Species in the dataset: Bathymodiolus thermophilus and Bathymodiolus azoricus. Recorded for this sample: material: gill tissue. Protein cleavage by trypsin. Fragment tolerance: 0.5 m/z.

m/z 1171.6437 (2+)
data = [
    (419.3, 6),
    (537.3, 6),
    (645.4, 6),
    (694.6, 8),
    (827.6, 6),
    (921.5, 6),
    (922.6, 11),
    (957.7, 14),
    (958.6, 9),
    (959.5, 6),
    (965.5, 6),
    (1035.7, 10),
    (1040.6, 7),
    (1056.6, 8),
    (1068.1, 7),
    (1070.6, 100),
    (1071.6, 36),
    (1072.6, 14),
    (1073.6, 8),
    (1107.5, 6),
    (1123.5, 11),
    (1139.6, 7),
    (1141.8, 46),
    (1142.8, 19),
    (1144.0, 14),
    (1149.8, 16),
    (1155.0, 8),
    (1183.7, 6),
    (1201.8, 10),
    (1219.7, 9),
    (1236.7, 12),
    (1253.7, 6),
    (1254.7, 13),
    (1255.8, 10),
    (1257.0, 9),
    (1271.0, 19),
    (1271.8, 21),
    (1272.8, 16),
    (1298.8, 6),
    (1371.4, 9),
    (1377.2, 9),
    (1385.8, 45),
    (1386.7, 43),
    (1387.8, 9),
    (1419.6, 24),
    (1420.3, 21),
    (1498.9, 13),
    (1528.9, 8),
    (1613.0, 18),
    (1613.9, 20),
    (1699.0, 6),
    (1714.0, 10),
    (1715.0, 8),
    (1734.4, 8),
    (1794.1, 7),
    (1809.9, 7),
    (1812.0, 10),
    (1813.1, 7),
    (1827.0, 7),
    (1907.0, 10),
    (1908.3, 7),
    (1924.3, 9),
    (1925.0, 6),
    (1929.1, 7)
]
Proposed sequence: TITVTLTNIDEAPTNLIITGGGK (confidence 0.90)
Mods: none; Molecular formula: C102H176N26O36; Calculated monoisotopic mass: 2341.2741 Da; Mass error: -0.5 ppm; Intensity explained: 55%; Bonds covered: 10 of 22; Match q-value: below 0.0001; Precursor neutral mass: 2341.273 Da
Assignments: 419.3: y5+ | 645.4: y7+ | 827.6: b8-NH3+ | 957.7: b9+ | 958.6: b9+ isotope | 1070.6: y11+ | 1071.6: y11+ isotope | 1141.8: y12+ | 1142.8: y12+ isotope | 1183.7: b11-H2O+ | 1201.8: b11+ | 1253.7: y13-NH3+ | 1254.7: b12-H2O+ | 1271.0: y13+ | 1385.8: y14+ | 1386.7: y14+ isotope | 1498.9: y15+ | 1613.0: y16+ | 1613.9: y16+ isotope | 1714.0: y17+ | 1715.0: y17+ isotope | 1794.1: b17-NH3+ | 1827.0: y18+ | 1924.3: b18+